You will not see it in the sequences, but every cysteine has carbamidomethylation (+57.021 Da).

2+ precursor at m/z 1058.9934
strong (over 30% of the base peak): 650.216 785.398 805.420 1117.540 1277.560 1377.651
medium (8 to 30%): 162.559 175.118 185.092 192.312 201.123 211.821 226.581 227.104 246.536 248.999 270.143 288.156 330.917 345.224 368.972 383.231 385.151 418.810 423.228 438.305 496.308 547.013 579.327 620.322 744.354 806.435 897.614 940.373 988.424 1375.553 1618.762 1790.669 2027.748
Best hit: SVTLLEVCGS(ph)WPESFGLR (very likely)
Molecular formula: C91H142N23O31PS | Calculated monoisotopic mass: 2115.9700 Da | Share of listed intensity explained: 50% | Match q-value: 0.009 | From protein: BCAS3 microtubule associated cell migration factor (bcas3, A0A6P6LC79) | Protein positions: 827-844 | Precursor neutral mass: 2115.972 Da
Annotation: 175.118 y1, 345.224 y3, 579.327 y5, 805.420 y7, 1375.553 y11, 288.156 b3, 1117.540 y10-H3PO4, 1277.560 y11-H3PO4, 1618.762 y14-H3PO4, 270.143 b3-H2O, 383.231 b4-H2O, 496.308 b5-H2O, 201.123 int. VT, 227.104 int. PE

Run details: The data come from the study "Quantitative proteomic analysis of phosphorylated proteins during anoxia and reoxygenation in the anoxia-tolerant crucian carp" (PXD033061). Sampled organism(s): Carassius carassius. Digestion of the proteins employed trypsin. Analysis was carried out on Q Exactive.